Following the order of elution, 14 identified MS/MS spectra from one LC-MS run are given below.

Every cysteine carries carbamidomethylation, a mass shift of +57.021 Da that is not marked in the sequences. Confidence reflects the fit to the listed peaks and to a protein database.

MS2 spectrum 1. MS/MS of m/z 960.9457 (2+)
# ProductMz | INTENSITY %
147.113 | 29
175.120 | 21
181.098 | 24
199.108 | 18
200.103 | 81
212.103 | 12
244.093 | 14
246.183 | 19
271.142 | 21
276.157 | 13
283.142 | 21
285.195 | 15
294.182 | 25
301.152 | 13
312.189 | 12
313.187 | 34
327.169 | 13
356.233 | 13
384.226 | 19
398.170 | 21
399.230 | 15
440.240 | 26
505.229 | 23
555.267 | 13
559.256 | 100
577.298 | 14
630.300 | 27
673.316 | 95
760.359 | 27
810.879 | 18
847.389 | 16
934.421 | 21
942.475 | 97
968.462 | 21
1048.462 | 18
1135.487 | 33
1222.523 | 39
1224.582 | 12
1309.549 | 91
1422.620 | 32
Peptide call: VSNPTLSSSNSSSPANDEK
Conf.: firm, 99%
Alternative assignments: none
Elemental formula: C76H125N23O35; Monoisotopic mass: 1919.8708 Da
Explained peaks:
ion	m/z
y(1)	147.113
internal PT-18	181.098
internal PT	199.108
internal NP	212.103
y(2)	276.157
b(3)-18	283.142
b(3)	301.152
internal PAND	398.170
y(4)	505.229
y(6)	673.316
y(7)	760.359
y(16)^2	810.879
y(8)	847.389
y(9)	934.421
y(10)	1048.462
y(11)	1135.487
y(12)	1222.523
y(13)	1309.549
y(14)	1422.620

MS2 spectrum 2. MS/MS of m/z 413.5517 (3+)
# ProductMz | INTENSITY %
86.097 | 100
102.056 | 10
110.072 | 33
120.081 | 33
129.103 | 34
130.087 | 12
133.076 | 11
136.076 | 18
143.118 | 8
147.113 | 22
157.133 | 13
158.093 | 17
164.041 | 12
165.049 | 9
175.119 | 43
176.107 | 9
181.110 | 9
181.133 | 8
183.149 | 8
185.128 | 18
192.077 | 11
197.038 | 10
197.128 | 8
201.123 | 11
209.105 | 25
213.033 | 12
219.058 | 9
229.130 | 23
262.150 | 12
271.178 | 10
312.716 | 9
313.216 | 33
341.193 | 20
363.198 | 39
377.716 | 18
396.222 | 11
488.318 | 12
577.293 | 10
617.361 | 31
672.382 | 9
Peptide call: KYEINDLTSR
Conf.: good, 90%
Alternative assignments: none
Elemental formula: C53H87N15O19; Monoisotopic mass: 1237.6303 Da
Explained peaks:
ion	m/z
imm L/I	86.097
imm E	102.056
imm Y	136.076
y(1)-17	158.093
y(1)	175.119
y(2)	262.150
y(3)	363.198

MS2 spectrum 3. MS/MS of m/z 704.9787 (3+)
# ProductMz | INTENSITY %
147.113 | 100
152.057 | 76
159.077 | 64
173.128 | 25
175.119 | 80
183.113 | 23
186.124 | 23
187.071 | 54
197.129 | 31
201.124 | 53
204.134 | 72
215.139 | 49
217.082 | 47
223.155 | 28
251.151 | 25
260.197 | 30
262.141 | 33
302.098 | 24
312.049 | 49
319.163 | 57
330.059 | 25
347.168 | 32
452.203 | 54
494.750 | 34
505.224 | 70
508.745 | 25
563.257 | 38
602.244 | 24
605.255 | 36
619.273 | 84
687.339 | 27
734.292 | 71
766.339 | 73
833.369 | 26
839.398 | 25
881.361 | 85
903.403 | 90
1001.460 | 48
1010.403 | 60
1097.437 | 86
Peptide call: ASM[Oxidation]TRPENLSEDFNGEDGK
Conf.: firm, 99%
Alternative assignments: none
Elemental formula: C85H133N25O36S; Monoisotopic mass: 2111.9066 Da
Explained peaks:
ion	m/z
y(1)	147.113
b(2)	159.077
internal LS-28	173.128
internal LS-18	183.113
y(2)-18	186.124
internal GE	187.071
internal LS	201.124
y(2)	204.134
internal SE	217.082
internal GED	302.098
y(3)	319.163
b(8)^2	452.203
y(5)	505.224
b(9)^2	508.745
b(5)	563.257
y(6)-17	602.244
y(6)	619.273
y(7)	766.339
b(15)^2	833.369
b(8)-64	839.398
y(8)	881.361
b(8)	903.403
y(9)	1010.403
y(10)	1097.437

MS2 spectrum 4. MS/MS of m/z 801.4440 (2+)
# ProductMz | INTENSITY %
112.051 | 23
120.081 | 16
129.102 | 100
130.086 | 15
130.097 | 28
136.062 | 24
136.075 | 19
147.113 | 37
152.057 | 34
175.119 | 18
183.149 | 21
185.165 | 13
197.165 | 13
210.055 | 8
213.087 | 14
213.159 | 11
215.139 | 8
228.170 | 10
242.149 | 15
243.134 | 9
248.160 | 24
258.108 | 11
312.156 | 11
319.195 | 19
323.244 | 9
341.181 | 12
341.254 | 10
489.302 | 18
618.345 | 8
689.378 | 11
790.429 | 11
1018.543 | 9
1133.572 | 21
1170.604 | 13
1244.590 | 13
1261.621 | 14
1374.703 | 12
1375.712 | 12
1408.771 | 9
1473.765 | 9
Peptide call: KVIQDDLTAEGLATK
Conf.: firm, 99%
Alternative assignments: none
Elemental formula: C69H120N18O25; Monoisotopic mass: 1600.8672 Da
Explained peaks:
ion	m/z
y(1)-18	129.102
y(1)-17	130.086
y(1)	147.113
b(2)	228.170
internal GLA	242.149
y(2)	248.160
internal AEG	258.108
y(3)	319.195
b(3)-18	323.244
b(3)	341.254
y(5)	489.302
y(6)	618.345
y(7)	689.378
y(8)	790.429
y(10)	1018.543
y(11)	1133.572
b(11)	1170.604
y(12)-17	1244.590
y(12)	1261.621
y(13)	1374.703
y(13) 13C	1375.712
y(14)	1473.765

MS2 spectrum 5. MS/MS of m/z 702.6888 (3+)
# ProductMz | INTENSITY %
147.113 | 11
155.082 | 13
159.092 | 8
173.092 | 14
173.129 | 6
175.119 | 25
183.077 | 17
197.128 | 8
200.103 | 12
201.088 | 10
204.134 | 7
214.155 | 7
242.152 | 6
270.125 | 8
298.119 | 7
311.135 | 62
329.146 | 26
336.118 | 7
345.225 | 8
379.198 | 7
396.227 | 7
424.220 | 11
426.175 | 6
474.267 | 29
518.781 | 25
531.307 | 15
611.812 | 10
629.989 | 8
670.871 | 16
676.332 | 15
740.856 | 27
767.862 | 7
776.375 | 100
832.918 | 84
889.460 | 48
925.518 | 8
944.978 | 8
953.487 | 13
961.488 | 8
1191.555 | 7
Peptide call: EAQLLAEEADRKYDEVAR
Conf.: firm, 99%
Alternative assignments: none
Elemental formula: C89H144N26O33; Monoisotopic mass: 2105.0389 Da
Explained peaks:
ion	m/z
a(2)	173.092
y(1)	175.119
b(2)-18	183.077
internal AQ	200.103
b(2)	201.088
internal QL-28	214.155
internal QL	242.152
b(3)-18	311.135
b(3)	329.146
y(3)	345.225
b(4)-18	424.220
y(4)	474.267
y(8)^2	518.781
y(10)^2	611.812
y(11)^2	676.332
y(12)^2	740.856
y(13)-17^2	767.862
y(13)^2	776.375
y(14)^2	832.918
y(15)^2	889.460
y(16)-17^2	944.978
y(16)^2	953.487

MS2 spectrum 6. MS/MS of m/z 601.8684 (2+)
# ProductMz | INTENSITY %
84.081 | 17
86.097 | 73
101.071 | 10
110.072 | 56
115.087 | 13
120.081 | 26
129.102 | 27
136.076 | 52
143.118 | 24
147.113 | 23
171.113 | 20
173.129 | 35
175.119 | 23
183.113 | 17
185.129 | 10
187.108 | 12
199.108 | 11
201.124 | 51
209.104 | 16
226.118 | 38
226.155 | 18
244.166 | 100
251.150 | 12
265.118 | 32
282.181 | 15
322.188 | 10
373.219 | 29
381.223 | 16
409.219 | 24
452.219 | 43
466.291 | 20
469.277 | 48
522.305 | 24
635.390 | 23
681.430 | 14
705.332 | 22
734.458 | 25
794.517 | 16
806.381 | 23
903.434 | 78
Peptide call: SLAHLLVPQPK
Conf.: firm, 99%
Alternative assignments: none
Elemental formula: C56H95N15O14; Monoisotopic mass: 1201.7183 Da
Explained peaks:
ion	m/z
imm K-17	84.081
imm L/I	86.097
imm Q	101.071
imm H	110.072
y(1)-18	129.102
y(1)	147.113
a(2)	173.129
b(2)-18	183.113
internal LA	185.129
b(2)	201.124
internal AH	209.104
internal PQ	226.118
y(2)-18	226.155
y(2)	244.166
internal HL	251.150
internal LAH	322.188
a(4)	381.223
b(4)	409.219
y(8)^2	466.291
y(4)	469.277
b(5)	522.305
b(6)	635.390
y(6)	681.430
b(7)	734.458
y(7)	794.517

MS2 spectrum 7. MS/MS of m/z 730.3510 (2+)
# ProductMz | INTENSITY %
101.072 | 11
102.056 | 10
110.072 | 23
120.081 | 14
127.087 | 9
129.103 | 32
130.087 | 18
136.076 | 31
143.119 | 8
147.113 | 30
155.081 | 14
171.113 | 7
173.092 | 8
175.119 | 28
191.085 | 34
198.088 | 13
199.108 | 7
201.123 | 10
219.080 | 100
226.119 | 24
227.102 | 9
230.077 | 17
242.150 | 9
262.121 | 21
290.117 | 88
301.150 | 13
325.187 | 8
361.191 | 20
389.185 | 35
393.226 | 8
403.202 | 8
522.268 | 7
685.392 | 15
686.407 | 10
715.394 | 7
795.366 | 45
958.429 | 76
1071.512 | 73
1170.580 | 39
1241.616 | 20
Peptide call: M[Oxidation]AAVIYGSEEFAR
Conf.: firm, 99%
Alternative assignments: none
Elemental formula: C64H98N16O21S; Monoisotopic mass: 1458.6813 Da
Explained peaks:
ion	m/z
imm E	102.056
imm F	120.081
imm Y	136.076
internal AV-28	143.119
b(2)-64	155.081
internal AV	171.113
y(1)	175.119
a(2)	191.085
b(2)	219.080
b(3)-64	226.119
internal AAV	242.150
a(3)	262.121
b(3)	290.117
b(4)-64	325.187
a(4)	361.191
b(4)	389.185
y(3)	393.226
y(4)	522.268
y(7)	795.366
y(8)	958.429
y(9)	1071.512
y(10)	1170.580
y(11)	1241.616

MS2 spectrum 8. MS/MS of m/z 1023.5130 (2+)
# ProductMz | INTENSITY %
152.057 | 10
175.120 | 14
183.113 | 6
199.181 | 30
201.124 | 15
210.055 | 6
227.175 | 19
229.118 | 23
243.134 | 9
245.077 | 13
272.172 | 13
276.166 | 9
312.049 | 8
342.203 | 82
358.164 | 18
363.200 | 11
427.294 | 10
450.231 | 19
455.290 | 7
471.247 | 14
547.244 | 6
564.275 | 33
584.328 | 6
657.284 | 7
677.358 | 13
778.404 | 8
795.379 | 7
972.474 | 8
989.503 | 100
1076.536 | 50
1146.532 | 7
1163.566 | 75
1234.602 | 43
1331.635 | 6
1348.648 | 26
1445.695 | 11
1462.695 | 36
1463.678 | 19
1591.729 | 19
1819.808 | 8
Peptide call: LIDLENNASSPNTLNSSTR
Conf.: firm, 99%
Alternative assignments: none
Elemental formula: C83H140N26O34; Monoisotopic mass: 2045.0025 Da
Explained peaks:
ion	m/z
y(1)	175.120
a(2)	199.181
internal ID-28	201.124
b(2)	227.175
internal ID	229.118
internal LE	243.134
y(2)	276.166
b(3)	342.203
internal DLE	358.164
y(3)	363.200
a(4)	427.294
y(4)	450.231
b(4)	455.290
internal IDLE	471.247
y(5)-17	547.244
y(5)	564.275
b(5)	584.328
y(6)	677.358
y(7)	778.404
y(9)-17	972.474
y(9)	989.503
y(10)	1076.536
y(11)-17	1146.532
y(11)	1163.566
y(12)	1234.602
y(13)-17	1331.635
y(13)	1348.648
y(14)	1462.695
y(15)	1591.729

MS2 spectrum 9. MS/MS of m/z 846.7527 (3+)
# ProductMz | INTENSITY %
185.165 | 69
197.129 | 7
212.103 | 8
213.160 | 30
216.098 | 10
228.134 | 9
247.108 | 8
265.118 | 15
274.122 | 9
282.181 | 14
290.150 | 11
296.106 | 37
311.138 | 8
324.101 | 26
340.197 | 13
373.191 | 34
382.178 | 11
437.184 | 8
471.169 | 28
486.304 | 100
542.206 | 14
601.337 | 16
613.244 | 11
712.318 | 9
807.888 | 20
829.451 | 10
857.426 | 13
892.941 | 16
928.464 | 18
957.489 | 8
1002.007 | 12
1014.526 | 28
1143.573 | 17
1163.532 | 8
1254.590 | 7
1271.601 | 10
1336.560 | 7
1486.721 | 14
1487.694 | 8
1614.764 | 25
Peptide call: VICYFAAVGASQQEGGAEVDPNKK
Conf.: firm, 99%
Alternative assignments: none
Elemental formula: C110H172N30O37S; Monoisotopic mass: 2537.2220 Da
Explained peaks:
ion	m/z
a(2)	185.165
internal PN	212.103
b(2)	213.160
internal SQ	216.098
internal AVG	228.134
internal IC	274.122
internal FAA	290.150
internal CY-28	296.106
internal YF	311.138
internal CY	324.101
internal PNK	340.197
b(3)	373.191
internal YFA	382.178
internal ICY	437.184
internal CYF	471.169
y(4)	486.304
internal CYFA	542.206
y(5)	601.337
y(16)^2	807.888
y(7)	829.451
y(17)^2	857.426
y(18)^2	892.941
y(19)^2	928.464
y(9)	957.489
y(20)^2	1002.007
y(10)	1014.526
y(11)	1143.573
y(22)^2	1163.532
y(12)-17	1254.590
y(12)	1271.601
y(14)	1486.721
y(16)	1614.764

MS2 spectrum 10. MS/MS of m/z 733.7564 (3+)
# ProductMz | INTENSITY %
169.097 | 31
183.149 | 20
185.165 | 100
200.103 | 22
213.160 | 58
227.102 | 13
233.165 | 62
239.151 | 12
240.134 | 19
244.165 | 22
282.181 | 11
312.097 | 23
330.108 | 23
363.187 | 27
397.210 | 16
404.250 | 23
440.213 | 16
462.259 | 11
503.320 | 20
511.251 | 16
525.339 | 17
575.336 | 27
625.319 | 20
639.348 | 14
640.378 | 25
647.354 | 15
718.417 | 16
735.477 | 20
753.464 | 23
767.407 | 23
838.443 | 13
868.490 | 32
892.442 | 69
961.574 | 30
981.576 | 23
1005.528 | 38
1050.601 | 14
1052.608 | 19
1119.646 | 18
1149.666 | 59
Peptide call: LVAQKPINDAPAIDLHVGSIK
Conf.: good, 90%
Alternative assignments: none
Elemental formula: C99H167N27O29; Monoisotopic mass: 2198.2423 Da
Explained peaks:
ion	m/z
a(2)	185.165
b(2)	213.160
internal APA	240.134
internal PAI	282.181
internal PAID	397.210
y(4)	404.250
internal PIND	440.213
y(5)	503.320
internal PINDA	511.251
y(11)^2	575.336
y(6)	640.378
internal PAIDLH	647.354
y(7)	753.464
y(8)	868.490
y(9)	981.576
b(10)	1050.601
y(10)	1052.608
y(11)	1149.666

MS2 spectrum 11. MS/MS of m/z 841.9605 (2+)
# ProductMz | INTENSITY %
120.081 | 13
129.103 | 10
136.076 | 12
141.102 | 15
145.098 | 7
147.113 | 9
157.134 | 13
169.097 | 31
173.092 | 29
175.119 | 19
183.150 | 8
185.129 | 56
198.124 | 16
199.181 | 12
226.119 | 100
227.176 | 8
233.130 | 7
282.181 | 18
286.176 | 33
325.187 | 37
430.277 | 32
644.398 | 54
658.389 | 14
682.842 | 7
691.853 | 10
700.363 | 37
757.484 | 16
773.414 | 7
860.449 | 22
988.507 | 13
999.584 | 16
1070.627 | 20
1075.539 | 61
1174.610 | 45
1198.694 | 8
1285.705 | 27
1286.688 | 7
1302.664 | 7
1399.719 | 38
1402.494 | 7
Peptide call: IAVPQVSQSDLDAAIR
Conf.: firm, 99%
Alternative assignments: none
Elemental formula: C72H123N21O25; Monoisotopic mass: 1681.8999 Da
Explained peaks:
ion	m/z
a(2)	157.134
y(1)	175.119
b(2)	185.129
internal PQ-28	198.124
internal PQ	226.119
internal VPQ	325.187
y(4)	430.277
y(6)	658.389
y(13)-17^2	691.853
y(13)^2	700.363
y(7)	773.414
y(8)	860.449
y(9)	988.507
y(10)	1075.539
y(11)	1174.610
y(12)	1302.664
y(13)	1399.719

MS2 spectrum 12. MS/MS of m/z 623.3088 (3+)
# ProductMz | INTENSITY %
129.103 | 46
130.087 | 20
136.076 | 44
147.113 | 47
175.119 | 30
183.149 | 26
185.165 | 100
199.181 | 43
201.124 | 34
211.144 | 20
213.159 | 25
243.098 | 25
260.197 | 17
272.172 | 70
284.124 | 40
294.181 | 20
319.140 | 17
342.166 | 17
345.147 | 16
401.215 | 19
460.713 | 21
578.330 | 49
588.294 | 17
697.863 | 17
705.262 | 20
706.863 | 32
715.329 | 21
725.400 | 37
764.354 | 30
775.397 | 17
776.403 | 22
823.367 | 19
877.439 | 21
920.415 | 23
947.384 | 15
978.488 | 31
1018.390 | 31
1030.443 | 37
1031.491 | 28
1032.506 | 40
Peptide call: KNVEEDEADLFGFNIK
Conf.: good, 90%
Alternative assignments: none
Elemental formula: C83H126N20O29; Monoisotopic mass: 1866.9000 Da
Explained peaks:
ion	m/z
y(1)-18	129.103
y(1)-17	130.087
y(1)	147.113
y(2)	260.197
y(5)	578.330
b(6)	715.329
y(6)	725.400
b(9)	1030.443

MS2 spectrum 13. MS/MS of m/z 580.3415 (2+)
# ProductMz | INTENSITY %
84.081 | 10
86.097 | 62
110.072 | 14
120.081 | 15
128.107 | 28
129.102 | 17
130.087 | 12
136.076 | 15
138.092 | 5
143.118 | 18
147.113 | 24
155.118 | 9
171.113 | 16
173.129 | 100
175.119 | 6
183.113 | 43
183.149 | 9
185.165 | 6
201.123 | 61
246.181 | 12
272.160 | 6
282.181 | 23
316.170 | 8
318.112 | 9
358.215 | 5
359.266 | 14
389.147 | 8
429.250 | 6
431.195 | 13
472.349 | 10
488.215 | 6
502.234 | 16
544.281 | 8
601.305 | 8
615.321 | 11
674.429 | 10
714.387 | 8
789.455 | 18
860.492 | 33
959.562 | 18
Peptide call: VTVADAMLLVK
Conf.: firm, 99%
Alternative assignments: none
Elemental formula: C52H94N12O15S; Monoisotopic mass: 1158.6682 Da
Explained peaks:
ion	m/z
imm K-17	84.081
imm L/I	86.097
y(1)-18	129.102
y(1)-17	130.087
internal VA-28	143.118
y(1)	147.113
internal VA	171.113
a(2)	173.129
b(2)-18	183.113
b(2)	201.123
y(2)	246.181
internal TVA	272.160
b(3)-18	282.181
internal AML	316.170
internal DAM	318.112
internal MLL	358.215
y(3)	359.266
internal ADAM	389.147
internal DAML	431.195
y(4)	472.349
y(6)	674.429
y(7)	789.455
y(8)	860.492
y(9)	959.562

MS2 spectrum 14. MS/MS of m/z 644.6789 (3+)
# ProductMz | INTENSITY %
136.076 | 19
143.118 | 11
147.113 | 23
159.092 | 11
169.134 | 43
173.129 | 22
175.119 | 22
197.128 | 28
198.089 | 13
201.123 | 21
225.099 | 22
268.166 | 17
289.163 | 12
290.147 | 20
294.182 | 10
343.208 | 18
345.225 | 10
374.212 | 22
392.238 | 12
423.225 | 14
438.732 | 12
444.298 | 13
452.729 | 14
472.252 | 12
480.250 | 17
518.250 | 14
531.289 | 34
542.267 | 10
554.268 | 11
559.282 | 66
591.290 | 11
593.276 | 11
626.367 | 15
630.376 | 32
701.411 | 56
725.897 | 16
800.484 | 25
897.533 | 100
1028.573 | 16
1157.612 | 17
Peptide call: HSEKPPVEMPVAWVLGR
Conf.: firm, 99%
Alternative assignments: none
Elemental formula: C88H138N24O23S; Monoisotopic mass: 1931.0087 Da
Explained peaks:
ion	m/z
imm W	159.092
internal PV-28	169.134
y(1)	175.119
internal PV	197.128
b(2)	225.099
internal PVA	268.166
b(5)^2	290.147
internal PPV	294.182
y(3)	345.225
internal PPVE	423.225
y(4)	444.298
b(8)^2	452.729
b(9)^2	518.250
internal PPVEM	554.268
y(5)	630.376
y(6)	701.411
y(13)^2	725.897
y(7)	800.484
y(8)	897.533
y(9)	1028.573
y(10)	1157.612

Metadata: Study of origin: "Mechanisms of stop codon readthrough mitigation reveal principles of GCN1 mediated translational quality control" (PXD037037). Organisms in this study: Caenorhabditis elegans and Homo sapiens. The peptides come from proteins digested with trypsin. Instrument used: Q Exactive HF. Fragmentation used: HCD.